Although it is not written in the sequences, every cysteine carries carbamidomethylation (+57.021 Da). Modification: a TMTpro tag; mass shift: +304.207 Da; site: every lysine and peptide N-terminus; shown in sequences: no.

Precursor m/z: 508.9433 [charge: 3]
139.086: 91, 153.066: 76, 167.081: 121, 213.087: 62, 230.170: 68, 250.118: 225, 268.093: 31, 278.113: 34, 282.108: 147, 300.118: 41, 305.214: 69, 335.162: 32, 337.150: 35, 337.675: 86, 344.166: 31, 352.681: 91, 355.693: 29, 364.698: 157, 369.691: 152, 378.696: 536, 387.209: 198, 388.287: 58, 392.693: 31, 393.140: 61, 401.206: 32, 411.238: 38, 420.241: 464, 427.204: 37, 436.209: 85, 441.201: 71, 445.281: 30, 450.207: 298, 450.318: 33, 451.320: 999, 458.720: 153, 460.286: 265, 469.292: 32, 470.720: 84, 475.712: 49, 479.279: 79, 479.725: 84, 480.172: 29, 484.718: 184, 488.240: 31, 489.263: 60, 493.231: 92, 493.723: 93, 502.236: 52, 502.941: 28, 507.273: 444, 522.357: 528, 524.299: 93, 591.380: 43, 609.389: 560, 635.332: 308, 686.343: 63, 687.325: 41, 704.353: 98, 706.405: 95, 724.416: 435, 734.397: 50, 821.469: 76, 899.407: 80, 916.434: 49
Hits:
1) DSQS[-18.0106]PDSAK: probable, 90%
Elemental formula: C52[13C]14H107N13[15N]4O23 | Mass error: +0.3 ppm | Explained intensity: 57% | Backbone bonds with an ion: 8 of 8 | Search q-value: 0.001 | Neutral mass: 1523.808 Da
Peaks accounted for:
451.320 → y1 +K
522.357 → y2 +A
609.389 → y3 +S
724.416 → y4 +D
821.469 → y5 +P
411.238 → y5^2
420.241 → b1 +D
507.273 → b2 +S
635.332 → b3 +Q
704.353 → b4 +S[-18.0106]
916.434 → b6 +PD
591.380 → y3-H2O
706.405 → y4-H2O
489.263 → b2-H2O
686.343 → b4-H2O
687.325 → b4-NH3
899.407 → b6-NH3
479.279 → a2
502.941 → prec-H2O^3
139.086 → int. S[-18.0106]P-CO
167.081 → int. S[-18.0106]P
213.087 → int. PD
282.108 → int. S[-18.0106]PD
300.118 → int. PDS
305.214 → intact tag

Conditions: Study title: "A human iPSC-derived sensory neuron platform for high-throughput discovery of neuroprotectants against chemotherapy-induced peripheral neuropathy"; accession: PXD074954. The biological source of the sample is Homo sapiens. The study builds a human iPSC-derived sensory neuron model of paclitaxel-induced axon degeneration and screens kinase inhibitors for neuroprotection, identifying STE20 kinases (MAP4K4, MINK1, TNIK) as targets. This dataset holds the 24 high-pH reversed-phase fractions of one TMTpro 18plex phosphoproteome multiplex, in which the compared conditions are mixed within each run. Sample details: run type: fraction series; extract: Fe-NTA phosphopeptide enrichment; fraction: 9. Digestion enzyme: trypsin. Instrument used: Orbitrap Ascend. Fragmentation used: HCD.